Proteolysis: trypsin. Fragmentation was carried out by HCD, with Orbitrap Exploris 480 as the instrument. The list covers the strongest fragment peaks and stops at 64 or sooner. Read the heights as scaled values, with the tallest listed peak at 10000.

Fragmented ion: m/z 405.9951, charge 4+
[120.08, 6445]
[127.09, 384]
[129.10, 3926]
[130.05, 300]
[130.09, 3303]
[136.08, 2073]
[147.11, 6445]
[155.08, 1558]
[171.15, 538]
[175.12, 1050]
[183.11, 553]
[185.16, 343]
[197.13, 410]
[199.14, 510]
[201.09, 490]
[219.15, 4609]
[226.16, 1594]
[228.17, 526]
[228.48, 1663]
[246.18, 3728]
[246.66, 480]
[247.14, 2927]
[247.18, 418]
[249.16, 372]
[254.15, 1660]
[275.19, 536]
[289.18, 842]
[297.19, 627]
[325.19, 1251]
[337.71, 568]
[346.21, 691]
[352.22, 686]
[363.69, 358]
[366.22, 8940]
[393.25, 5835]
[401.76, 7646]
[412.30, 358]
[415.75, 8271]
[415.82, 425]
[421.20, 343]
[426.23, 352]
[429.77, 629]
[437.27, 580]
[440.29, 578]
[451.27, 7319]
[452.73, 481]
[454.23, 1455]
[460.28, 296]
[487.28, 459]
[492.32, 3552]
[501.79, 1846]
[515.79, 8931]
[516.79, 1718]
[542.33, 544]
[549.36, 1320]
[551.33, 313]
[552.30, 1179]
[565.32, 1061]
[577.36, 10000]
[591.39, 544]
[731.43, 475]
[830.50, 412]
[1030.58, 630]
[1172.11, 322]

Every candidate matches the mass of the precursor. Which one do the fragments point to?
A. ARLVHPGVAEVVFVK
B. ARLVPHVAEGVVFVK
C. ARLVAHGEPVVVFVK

A, ARLVHPGVAEVVFVK.

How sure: secure
Peak annotations: [(120.08, "F immonium"), (127.09, "internal PG-CO"), (129.10, "y1-H2O"), (130.09, "y1-NH3"), (147.11, "y1"), (155.08, "internal PG"), (171.15, "internal VV-CO"), (197.13, "y3++"), (199.14, "internal VV"), (201.09, "internal AE"), (219.15, "internal VF-CO"), (228.17, "y2-H2O"), (246.18, "y2"), (246.66, "y4++"), (247.14, "internal VF"), (254.15, "internal PGV"), (289.18, "b5++"), (325.19, "internal PGVA"), (337.71, "b6++"), (346.21, "internal VVF"), (366.22, "b7++"), (393.25, "y3"), (412.30, "a4"), (415.75, "b8++"), (440.29, "b4"), (451.27, "b9++"), (454.23, "internal PGVAE"), (492.32, "y4"), (515.79, "b10++"), (549.36, "a5"), (565.32, "b11++"), (577.36, "b5"), (591.39, "y5"), (731.43, "b7"), (830.50, "b8"), (1030.58, "b10")]